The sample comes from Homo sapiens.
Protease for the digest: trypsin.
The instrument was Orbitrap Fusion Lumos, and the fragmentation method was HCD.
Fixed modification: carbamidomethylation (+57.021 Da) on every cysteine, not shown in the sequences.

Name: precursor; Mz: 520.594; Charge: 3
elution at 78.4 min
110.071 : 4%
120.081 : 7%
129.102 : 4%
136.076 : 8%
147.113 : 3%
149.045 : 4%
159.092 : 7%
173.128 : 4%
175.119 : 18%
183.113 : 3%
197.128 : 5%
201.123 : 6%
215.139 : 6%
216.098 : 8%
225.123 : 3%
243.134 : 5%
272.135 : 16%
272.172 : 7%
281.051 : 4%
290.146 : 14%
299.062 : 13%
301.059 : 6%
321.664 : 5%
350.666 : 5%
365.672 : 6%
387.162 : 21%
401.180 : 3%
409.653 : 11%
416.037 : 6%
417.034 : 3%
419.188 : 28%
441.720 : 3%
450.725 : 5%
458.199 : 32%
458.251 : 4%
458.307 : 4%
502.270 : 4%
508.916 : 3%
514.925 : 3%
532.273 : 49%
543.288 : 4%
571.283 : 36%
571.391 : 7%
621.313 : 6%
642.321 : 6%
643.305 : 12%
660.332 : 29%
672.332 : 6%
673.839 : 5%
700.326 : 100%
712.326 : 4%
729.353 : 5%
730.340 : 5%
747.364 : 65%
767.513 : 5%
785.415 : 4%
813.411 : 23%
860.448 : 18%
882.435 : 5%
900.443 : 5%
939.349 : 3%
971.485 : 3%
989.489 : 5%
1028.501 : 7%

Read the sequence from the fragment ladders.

Precursor at m/z 520.594 and 3+, hence neutral mass 1558.760 Da.

Stepping through the y ions from the C-terminus, beginning from water plus a proton (19.018):
y1 175.119: +156.101 = R
y2 290.146: +115.027 = tentatively D
y3 419.188: +129.042 = E
y4 532.273: +113.085 = L/I
y5 660.332: +128.059 = Q
y6 747.364: +87.032 = S
y7 860.448: +113.084 = L/I
y8 989.489: +129.041 = E
End of the y ladder to MH+: 570.28 = an unassigned stretch

Start at 1.007 (a proton) and follow the b series from the N-terminus:
b2 272.135: +271.128 = a mass that would fit D + R
b3 387.162: +115.027 = tentatively D
b4 458.199: +71.037 = A
b5 571.283: +113.084 = L/I
b6 700.326: +129.043 = E
b7 813.411: +113.085 = L/I
b8 900.443: +87.032 = S
b9 1028.501: +128.058 = Q

What the steps support is <271.128><115.027>ALELSQLE<115.027>R; they leave the rest open. Mass does not tell L from I, so L stands for either.

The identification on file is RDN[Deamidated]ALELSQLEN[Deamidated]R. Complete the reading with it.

271.128 = RD (calculated 271.128)
115.027 = N[Deamidated] (calculated 115.027)
115.027 = N[Deamidated] (calculated 115.027)
Its calculated mass is 1558.759 Da, and the precursor gives 1558.760.

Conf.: high, 99%
Assigned peaks:
mz,ion
173.13,LS-CO internal
175.12,y1
183.11,LS-H2O internal
201.12,LS internal
215.14,LE-CO internal
216.10,SQ internal
225.12,LE-H2O internal
243.13,LE internal
272.14,b2
290.15,y2
321.66,y5-H2O^2+
350.67,b6^2+
365.67,y6-NH3^2+
387.16,b3
401.18,y3-H2O
419.19,y3
441.72,b8-H2O^2+
450.73,b8^2+
458.20,b4
532.27,y4
543.29,a5
571.28,b5
642.32,y5-H2O
643.31,y5-NH3
660.33,y5
672.33,a6
700.33,b6
729.35,y6-H2O
730.34,y6-NH3
747.36,y6
785.42,a7
813.41,b7
860.45,y7
882.44,b8-H2O
900.44,b8
971.49,y8-H2O
989.49,y8
1028.50,b9